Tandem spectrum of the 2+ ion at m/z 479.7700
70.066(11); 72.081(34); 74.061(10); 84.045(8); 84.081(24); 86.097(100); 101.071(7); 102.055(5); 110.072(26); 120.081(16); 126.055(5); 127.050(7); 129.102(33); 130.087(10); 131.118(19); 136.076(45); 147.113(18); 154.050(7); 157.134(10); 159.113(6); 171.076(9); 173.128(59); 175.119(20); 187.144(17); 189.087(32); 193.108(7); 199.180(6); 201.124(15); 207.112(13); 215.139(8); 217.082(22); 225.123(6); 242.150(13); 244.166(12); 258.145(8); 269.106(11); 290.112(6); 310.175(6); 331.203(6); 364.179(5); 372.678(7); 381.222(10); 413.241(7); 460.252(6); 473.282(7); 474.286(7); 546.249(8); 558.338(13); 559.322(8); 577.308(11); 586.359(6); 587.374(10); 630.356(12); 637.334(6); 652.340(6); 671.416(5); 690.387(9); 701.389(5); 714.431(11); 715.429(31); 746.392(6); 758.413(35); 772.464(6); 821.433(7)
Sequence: SLGAAVEGVR (99%)
Modified residues: none
Calculated mass: 957.5243 Da
Precursor error: +1.1 ppm
Share of listed intensity explained: 36%
Backbone bonds with an ion: 7 of 9
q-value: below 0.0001
Stretches of unproven order: S1-L2, G8-V9
Peak annotations:
70.066(11) "none"; 72.081(34) "immonium V"; 74.061(10) "none"; 84.045(8) "immonium E-H2O"; 84.081(24) "none"; 86.097(100) "immonium L/I"; 101.071(7) "none"; 102.055(5) "immonium E"; 110.072(26) "none"; 120.081(16) "none"; 126.055(5) "none"; 127.050(7) "none"; 129.102(33) "none"; 130.087(10) "none"; 131.118(19) "none"; 136.076(45) "none"; 147.113(18) "none"; 154.050(7) "none"; 157.134(10) "none"; 159.113(6) "none"; 171.076(9) "none"; 173.128(59) "a2"; 175.119(20) "y1"; 187.144(17) "none"; 189.087(32) "none"; 193.108(7) "none"; 199.180(6) "none"; 201.124(15) "b2"; 207.112(13) "none"; 215.139(8) "none"; 217.082(22) "none"; 225.123(6) "none"; 242.150(13) "int(LGA)"; 244.166(12) "none"; 258.145(8) "b3"; 269.106(11) "none"; 290.112(6) "none"; 310.175(6) "none"; 331.203(6) "y3"; 364.179(5) "none"; 372.678(7) "none"; 381.222(10) "none"; 413.241(7) "none"; 460.252(6) "y4"; 473.282(7) "none"; 474.286(7) "none"; 546.249(8) "none"; 558.338(13) "none"; 559.322(8) "y5"; 577.308(11) "none"; 586.359(6) "none"; 587.374(10) "none"; 630.356(12) "y6"; 637.334(6) "none"; 652.340(6) "none"; 671.416(5) "none"; 690.387(9) "none"; 701.389(5) "y7"; 714.431(11) "none"; 715.429(31) "none"; 746.392(6) "none"; 758.413(35) "y8"; 772.464(6) "none"; 821.433(7) "none"

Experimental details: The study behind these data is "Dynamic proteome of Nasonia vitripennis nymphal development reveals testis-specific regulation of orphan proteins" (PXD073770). The sample was prepared from Nasonia vitripennis. The digesting enzyme was trypsin. Acquisition instrument: Q Exactive HF.